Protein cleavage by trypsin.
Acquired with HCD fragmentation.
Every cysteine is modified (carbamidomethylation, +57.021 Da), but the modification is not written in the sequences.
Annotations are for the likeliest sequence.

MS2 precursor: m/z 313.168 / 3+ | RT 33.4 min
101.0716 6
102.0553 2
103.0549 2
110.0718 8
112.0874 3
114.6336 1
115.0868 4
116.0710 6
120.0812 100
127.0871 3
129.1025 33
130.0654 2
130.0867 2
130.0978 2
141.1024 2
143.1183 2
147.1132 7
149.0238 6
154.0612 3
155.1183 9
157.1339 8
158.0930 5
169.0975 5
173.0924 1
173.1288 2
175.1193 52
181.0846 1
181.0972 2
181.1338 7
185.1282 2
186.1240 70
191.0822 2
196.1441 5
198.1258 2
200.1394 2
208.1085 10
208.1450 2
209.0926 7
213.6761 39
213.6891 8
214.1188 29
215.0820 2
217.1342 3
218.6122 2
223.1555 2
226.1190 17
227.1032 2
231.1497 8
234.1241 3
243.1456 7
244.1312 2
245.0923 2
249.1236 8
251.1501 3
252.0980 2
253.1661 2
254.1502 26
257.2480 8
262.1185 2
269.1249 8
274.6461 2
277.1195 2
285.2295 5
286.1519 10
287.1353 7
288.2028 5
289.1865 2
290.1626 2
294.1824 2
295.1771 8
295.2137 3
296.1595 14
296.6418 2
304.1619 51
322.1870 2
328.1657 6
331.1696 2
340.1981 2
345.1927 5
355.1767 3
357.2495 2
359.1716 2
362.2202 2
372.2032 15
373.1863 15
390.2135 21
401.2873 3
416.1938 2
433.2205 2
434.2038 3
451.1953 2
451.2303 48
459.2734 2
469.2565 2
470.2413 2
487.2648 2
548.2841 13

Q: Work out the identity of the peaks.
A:
175.12: y1
304.16: y2
451.23: y3
226.12: y3²⁺
548.28: y4
274.65: y4²⁺
243.15: b2
390.21: b3
487.26: b4
158.09: y1-NH3
286.15: y2-H2O
287.14: y2-NH3
433.22: y3-H2O
434.20: y3-NH3
372.20: b3-H2O
373.19: b3-NH3
469.26: b4-H2O
470.24: b4-NH3
362.22: a3
459.27: a4
234.12: int(NF-CO)
249.12: int(FE-CO)
262.12: int(NF)
277.12: int(FE)
359.17: int(NFP)
102.06: immonium E
112.09: immonium R-NH3
120.08: immonium F

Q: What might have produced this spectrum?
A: KNFPFER
Match confidence: 99%

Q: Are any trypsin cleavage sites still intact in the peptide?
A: The peptide has 1, after K1.

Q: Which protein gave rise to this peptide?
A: U5 small nuclear ribonucleoprotein 200 kDa helicase (SNRNP200, O75643, Homo sapiens), residues 1146 to 1152 (shared; other genes: 1).

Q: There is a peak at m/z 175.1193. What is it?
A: At m/z 175.1193 the ion is y1, which denotes the last residue (R), charge 1+.

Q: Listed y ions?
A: y1, y2, y3 and y4.